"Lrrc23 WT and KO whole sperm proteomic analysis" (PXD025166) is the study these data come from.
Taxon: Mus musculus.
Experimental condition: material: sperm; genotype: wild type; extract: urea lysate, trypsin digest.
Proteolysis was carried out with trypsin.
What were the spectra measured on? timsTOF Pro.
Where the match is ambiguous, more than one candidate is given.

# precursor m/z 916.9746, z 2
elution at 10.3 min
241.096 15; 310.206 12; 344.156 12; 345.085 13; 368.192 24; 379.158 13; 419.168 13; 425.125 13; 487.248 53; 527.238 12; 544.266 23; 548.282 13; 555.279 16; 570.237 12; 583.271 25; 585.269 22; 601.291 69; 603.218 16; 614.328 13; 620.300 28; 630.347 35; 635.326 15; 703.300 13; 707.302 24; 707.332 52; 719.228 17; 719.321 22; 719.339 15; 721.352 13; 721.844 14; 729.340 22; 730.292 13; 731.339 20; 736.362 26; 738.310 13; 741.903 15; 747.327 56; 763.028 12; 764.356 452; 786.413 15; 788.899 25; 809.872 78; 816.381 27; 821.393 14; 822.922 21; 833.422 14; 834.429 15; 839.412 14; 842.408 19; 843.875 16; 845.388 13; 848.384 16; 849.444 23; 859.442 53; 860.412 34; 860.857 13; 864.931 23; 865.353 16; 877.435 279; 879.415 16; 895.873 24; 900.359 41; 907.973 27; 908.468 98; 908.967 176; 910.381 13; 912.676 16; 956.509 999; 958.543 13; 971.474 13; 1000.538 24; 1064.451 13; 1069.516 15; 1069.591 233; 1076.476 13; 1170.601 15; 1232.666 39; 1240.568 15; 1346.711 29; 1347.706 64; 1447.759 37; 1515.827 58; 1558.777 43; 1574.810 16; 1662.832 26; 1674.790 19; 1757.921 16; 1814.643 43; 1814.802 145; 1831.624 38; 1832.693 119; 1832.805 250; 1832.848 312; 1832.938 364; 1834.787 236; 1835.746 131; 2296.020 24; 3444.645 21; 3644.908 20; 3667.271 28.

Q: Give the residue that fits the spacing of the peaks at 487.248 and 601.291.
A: With a residue mass of 114.043, asparagine (N) matches the gap of 114.043.

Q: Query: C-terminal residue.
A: Arginine, symbol R.

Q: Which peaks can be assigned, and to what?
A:
m/z 630.347: y5
m/z 956.509: y8 +PTQ
m/z 1069.591: y9 +I
m/z 1232.666: y10 +Y
m/z 1346.711: y11 +N
m/z 1447.759: y12 +T
m/z 1662.832: y14 +SQ
m/z 487.248: b4
m/z 601.291: b5 +N
m/z 764.356: b6 +Y
m/z 877.435: b7 +I
m/z 1558.777: y13-17
m/z 822.922: y14-18(2+)
m/z 368.192: b3-18
m/z 583.271: b5-18
m/z 747.327: b6-17
m/z 860.412: b7-17
m/z 736.362: a6
m/z 849.444: a7
m/z 907.973: precursor-18(2+)
m/z 908.468: precursor-17(2+)
m/z 1832.938: precursor
m/z 344.156: QTN internal
m/z 379.158: TNY internal
m/z 908.967: precursor-17(2+) M+1

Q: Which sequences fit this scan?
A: (+57.02)-ISQTNYIPTQQDVLR [90%]

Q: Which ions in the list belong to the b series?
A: b4, b5, b6 and b7.

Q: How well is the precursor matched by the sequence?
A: The theoretical value, m/z 916.9787, yields a relative error of -4.5 ppm.

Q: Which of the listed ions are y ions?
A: y5, y8, y9, y10, y11, y12 and y14.